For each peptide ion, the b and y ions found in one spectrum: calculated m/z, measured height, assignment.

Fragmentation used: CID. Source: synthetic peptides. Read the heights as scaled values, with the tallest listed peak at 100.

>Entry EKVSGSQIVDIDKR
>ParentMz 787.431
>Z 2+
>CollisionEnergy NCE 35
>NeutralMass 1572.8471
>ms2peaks
303.214  91 [y2]
357.213  4 [b3]
418.241  8 [y3]
444.245  8 [b4]
501.267  3 [b5]
531.325  42 [y4]
565.812  3 [y10++]
588.299  4 [b6]
609.328  13 [y11++]
646.352  40 [y5]
700.375  13 [b13++]
716.357  11 [b7]
722.910  9 [y13++]
745.420  40 [y6]
829.441  13 [b8]
858.504  18 [y7]
928.510  17 [b9]
986.563  10 [y8]
1043.537  58 [b10]
1073.595  10 [y9]
1130.616  27 [y10]
1156.621  13 [b11]
1217.648  45 [y11]
1271.648  100 [b12]
1399.743  14 [b13]

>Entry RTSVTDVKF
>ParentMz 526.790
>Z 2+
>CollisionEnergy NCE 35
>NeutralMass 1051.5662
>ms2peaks
166.086  2 [y1]
294.181  12 [y2]
393.250  43 [y3]
444.257  8 [b4]
508.277  9 [y4]
545.304  2 [b5]
660.331  100 [b6]
759.400  77 [b7]
887.495  7 [b8]

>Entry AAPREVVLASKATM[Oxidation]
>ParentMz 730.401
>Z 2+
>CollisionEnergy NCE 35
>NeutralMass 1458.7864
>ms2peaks
267.101  9 [y2]
338.138  9 [y3]
369.197  1 [y7++]
396.235  4 [b4]
418.753  4 [b8++]
454.272  4 [b9++]
466.233  15 [y4]
468.265  3 [y9++]
497.788  3 [b10++]
525.278  8 [b5]
532.786  1 [y10++]
553.265  37 [y5]
561.835  2 [b11++]
597.354  72 [b12++]
624.346  43 [b6]
647.878  78 [b13++]
659.363  35 [y12++]
694.882  10 [y13++]
723.415  29 [b7]
737.386  8 [y7]
836.455  73 [y8]
907.536  100 [b9]
935.523  8 [y9]
994.568  55 [b10]
1064.566  4 [y10]
1122.663  54 [b11]
1193.700  26 [b12]
1294.748  34 [b13]
1317.719  1 [y12]

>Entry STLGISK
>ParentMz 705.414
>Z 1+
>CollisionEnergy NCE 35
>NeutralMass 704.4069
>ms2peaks
234.145  45 [y2]
302.171  5 [b3]
347.229  32 [y3]
359.193  100 [b4]
404.250  79 [y4]
472.277  52 [b5]
517.334  97 [y5]
559.309  29 [b6]
618.382  10 [y6]

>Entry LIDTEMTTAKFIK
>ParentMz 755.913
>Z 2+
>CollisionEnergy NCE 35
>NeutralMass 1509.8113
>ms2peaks
260.197  5 [y2]
342.202  10 [b3]
354.226  3 [y6++]
404.750  1 [y7++]
407.265  25 [y3]
443.250  8 [b4]
470.270  8 [y8++]
534.792  16 [y9++]
535.360  23 [y4]
552.784  5 [b10++]
572.293  14 [b5]
585.315  38 [y10++]
606.397  18 [y5]
626.318  10 [b11++]
642.829  100 [y11++]
682.860  10 [b12++]
699.371  30 [y12++]
703.333  14 [b6]
707.445  27 [y6]
804.381  3 [b7]
808.493  44 [y7]
905.428  3 [b8]
939.533  70 [y8]
976.466  8 [b9]
1068.576  29 [y9]
1104.561  7 [b10]
1169.623  25 [y10]
1251.629  25 [b11]
1284.650  47 [y11]
1364.713  36 [b12]

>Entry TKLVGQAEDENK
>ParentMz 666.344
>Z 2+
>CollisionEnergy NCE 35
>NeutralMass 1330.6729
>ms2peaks
230.150  14 [b2]
261.156  10 [y2]
343.234  16 [b3]
390.198  11 [y3]
414.235  2 [b8++]
442.302  32 [b4]
499.324  5 [b5]
505.225  15 [y4]
551.772  1 [y10++]
615.820  9 [y11++]
627.382  10 [b6]
634.268  10 [y5]
698.420  6 [b7]
705.305  19 [y6]
827.462  12 [b8]
833.364  8 [y7]
890.385  100 [y8]
942.489  32 [b9]
989.453  68 [y9]
1071.532  22 [b10]
1102.537  70 [y10]
1185.575  7 [b11]

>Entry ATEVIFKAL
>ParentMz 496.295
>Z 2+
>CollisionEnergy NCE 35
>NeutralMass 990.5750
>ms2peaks
173.092  6 [b2]
203.139  49 [y2]
296.197  3 [y5++]
302.135  11 [b3]
331.234  25 [y3]
395.229  9 [b7++]
401.203  53 [b4]
410.252  19 [y7++]
430.747  14 [b8++]
460.776  7 [y8++]
478.302  100 [y4]
514.287  39 [b5]
591.386  72 [y5]
661.356  35 [b6]
690.455  33 [y6]
789.451  94 [b7]
819.497  27 [y7]
860.488  73 [b8]

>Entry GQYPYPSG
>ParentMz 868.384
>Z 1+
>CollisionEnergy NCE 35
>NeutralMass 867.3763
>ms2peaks
260.124  15 [y3]
349.151  4 [b3]
423.187  3 [y4]
446.203  2 [b4]
520.240  100 [y5]
609.267  44 [b5]
683.304  31 [y6]
706.320  4 [b6]
793.352  17 [b7]

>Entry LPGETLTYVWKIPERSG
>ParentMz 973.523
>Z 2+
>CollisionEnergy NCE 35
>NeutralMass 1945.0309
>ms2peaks
319.172  6 [y3]
397.208  3 [b4]
448.215  1 [y4]
498.256  4 [b5]
545.268  100 [y5]
611.340  4 [b6]
644.850  3 [b11++]
658.352  41 [y6]
668.356  2 [y11++]
712.388  3 [b7]
749.919  2 [b13++]
775.422  8 [y13++]
786.447  26 [y7]
839.944  5 [y14++]
868.454  20 [y15++]
875.451  7 [b8]
892.491  10 [b15++]
916.981  44 [y16++]
936.007  7 [b16++]
974.519  1 [b9]
1071.595  28 [y9]
1160.599  9 [b10]
1234.658  25 [y10]
1288.694  18 [b11]
1335.706  26 [y11]
1401.778  64 [b12]
1448.790  8 [y12]
1549.837  7 [y13]
1627.873  3 [b14]
1678.880  1 [y14]
1735.901  5 [y15]

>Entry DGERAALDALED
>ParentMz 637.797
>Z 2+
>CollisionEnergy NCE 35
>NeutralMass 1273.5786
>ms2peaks
263.087  4 [y2]
376.171  4 [y3]
447.209  3 [y4]
450.215  6 [b9++]
458.199  1 [b4]
506.757  15 [b10++]
529.237  2 [b5]
562.235  46 [y5]
571.278  100 [b11++]
580.283  3 [y11++]
600.274  5 [b6]
675.320  3 [y6]
713.358  10 [b7]
828.385  7 [b8]
899.422  15 [b9]
1012.506  30 [b10]
1141.548  1 [b11]

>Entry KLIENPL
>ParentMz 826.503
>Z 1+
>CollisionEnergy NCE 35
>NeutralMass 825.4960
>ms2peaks
343.198  15 [y3]
355.270  19 [b3]
472.240  4 [y4]
484.313  59 [b4]
585.324  7 [y5]
598.356  100 [b5]
695.409  26 [b6]
698.408  15 [y6]

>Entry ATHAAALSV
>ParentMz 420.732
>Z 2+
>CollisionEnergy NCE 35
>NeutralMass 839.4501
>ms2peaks
205.118  62 [y2]
310.151  2 [b3]
318.202  9 [y3]
318.677  3 [b7++]
362.193  38 [b8++]
381.188  2 [b4]
389.239  9 [y4]
452.225  6 [b5]
523.262  15 [b6]
636.346  100 [b7]
723.378  61 [b8]

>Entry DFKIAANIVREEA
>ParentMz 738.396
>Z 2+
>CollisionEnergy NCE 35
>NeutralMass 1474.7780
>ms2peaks
391.198  4 [b3]
415.722  2 [y7++]
486.759  12 [y9++]
486.779  4 [b9++]
504.241  37 [y4]
543.301  2 [y10++]
564.830  11 [b10++]
575.319  11 [b5]
603.310  15 [y5]
607.349  28 [y11++]
629.351  15 [b11++]
646.356  7 [b6]
680.883  46 [y12++]
693.872  100 [b12++]
716.394  20 [y6]
760.399  2 [b7]
830.437  16 [y7]
873.483  5 [b8]
901.474  25 [y8]
972.511  62 [y9]
1085.595  30 [y10]
1128.652  4 [b10]
1257.695  2 [b11]

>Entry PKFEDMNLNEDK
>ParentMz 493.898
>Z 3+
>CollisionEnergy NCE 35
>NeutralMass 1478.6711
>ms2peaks
147.113  3 [y1]
226.155  10 [b2]
253.116  1 [y4++]
262.140  28 [y2]
309.658  25 [y5++]
366.680  14 [y6++]
373.223  13 [b3]
374.670  19 [b6++]
391.182  13 [y3]
432.200  33 [y7++]
488.234  26 [b8++]
502.266  9 [b4]
505.225  100 [y4]
545.255  5 [b9++]
554.235  2 [y9++]
609.777  29 [b10++]
617.293  17 [b5]
618.309  76 [y5]
627.769  14 [y10++]
667.290  30 [b11++]
691.816  13 [y11++]
732.352  50 [y6]
748.333  14 [b6]
862.376  17 [b7]
863.393  15 [y7]
975.460  3 [b8]
978.420  2 [y8]